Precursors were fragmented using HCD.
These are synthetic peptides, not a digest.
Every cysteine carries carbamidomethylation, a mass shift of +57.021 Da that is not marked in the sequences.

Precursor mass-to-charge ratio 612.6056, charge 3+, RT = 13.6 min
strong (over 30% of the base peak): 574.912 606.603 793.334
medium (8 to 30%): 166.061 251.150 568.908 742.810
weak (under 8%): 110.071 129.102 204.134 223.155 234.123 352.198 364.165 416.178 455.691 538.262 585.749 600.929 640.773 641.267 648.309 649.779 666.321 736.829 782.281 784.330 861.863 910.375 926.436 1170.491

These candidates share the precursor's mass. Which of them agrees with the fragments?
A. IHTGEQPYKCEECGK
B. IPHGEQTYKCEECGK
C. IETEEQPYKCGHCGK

The answer is A. Matched b and y ions: 17 for A, 8 for B and 4 for C.

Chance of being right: 0.99
Matched peaks:
y2 204.13
y3 364.17
y6 782.28
y7 910.38
y7^2 455.69
y9 1170.49
y9^2 585.75
y10^2 649.78
y12^2 742.81
y13^2 793.33
y14^2 861.86
y14^3 574.91
b2 251.15
b3 352.20
b5 538.26
b6 666.32
b8 926.44
b12^2 736.83
y1-18 129.10
y10-18^2 640.77
y10-17^2 641.27
y13-18^2 784.33
b6-18 648.31
a2 223.16
p-18^3 606.60
int. TGEQ 416.18
imm H 110.07